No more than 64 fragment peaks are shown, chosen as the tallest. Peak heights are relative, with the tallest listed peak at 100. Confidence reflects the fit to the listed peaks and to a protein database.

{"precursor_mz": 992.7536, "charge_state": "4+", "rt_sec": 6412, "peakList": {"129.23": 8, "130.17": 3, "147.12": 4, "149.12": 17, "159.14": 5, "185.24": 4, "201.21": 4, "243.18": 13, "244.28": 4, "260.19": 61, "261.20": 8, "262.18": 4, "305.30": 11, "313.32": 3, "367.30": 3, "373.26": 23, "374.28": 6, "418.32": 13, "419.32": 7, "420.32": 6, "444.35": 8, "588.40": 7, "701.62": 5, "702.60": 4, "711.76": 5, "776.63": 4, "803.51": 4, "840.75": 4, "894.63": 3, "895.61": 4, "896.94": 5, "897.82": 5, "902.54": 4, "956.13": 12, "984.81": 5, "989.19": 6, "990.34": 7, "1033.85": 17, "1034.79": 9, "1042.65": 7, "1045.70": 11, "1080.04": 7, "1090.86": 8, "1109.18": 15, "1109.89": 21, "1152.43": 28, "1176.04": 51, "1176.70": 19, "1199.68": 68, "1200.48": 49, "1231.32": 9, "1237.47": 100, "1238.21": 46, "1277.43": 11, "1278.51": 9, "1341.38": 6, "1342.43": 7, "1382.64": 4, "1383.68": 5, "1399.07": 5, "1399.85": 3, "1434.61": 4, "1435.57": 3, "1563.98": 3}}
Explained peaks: y34^3 1237.47, y33^3 1199.68, b2 260.19, y32^3 1176.04, b3 373.26, y19^2 1033.85, y30^3 1109.18, b2-17 243.18, y4 418.32, y3 305.30, y23^2 1277.43, y10 1045.70, b4 444.35, y1-18 129.23, y6 588.40, y18^2 990.34, y24^2 1341.38, b3 13C 374.28, imm(W) 159.14, y25^2 1399.07, y7 701.62, y15^2 840.75, b16^2 895.61, y26^2 1434.61, y2-17 201.21, y1 147.12
Peptide call: MQLAAESLQEADKWSTLSADIEETFKTQDIAVISAK - 0.99
Modified residues: none; Chemical formula: C173H279N43O61S; Theoretical neutral mass: 3966.9772 Da; Bond coverage: 18 of 35; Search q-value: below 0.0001; Observed mass: 3966.985 Da; Order not fixed by the main ion series: M1-Q2, A5-E6, S7-E10, W14-T16, A19-I21, E22-K26, T27-D29, A31-V32, S34-A35

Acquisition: The sample was sourced from Homo sapiens. Proteolysis: trypsin. Mass spectrometer: Orbitrap Fusion. Fragmentation method: HCD. Fragment tolerance: 0.5 m/z.